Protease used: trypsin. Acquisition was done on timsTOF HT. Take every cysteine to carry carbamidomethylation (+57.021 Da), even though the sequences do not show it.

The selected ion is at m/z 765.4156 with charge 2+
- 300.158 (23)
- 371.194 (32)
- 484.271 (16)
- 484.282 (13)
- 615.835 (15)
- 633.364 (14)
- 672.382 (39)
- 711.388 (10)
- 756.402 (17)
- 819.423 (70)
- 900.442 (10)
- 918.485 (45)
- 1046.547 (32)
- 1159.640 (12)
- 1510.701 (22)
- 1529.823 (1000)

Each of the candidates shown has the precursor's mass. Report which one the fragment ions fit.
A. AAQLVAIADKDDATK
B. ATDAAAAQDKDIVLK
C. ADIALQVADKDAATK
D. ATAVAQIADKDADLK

C. b and y ions matched in the spectrum: 0 for A, 0 for B, 10 for C and 0 for D.

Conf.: confident
Assignments:
300.158: b3
371.194: b4
484.282: b5
615.835: y12 2+
633.364: y6
672.382: y13 2+
756.402: precursor-H2O 2+
819.423: y8
918.485: y9
1046.547: y10
1159.640: y11
1529.823: precursor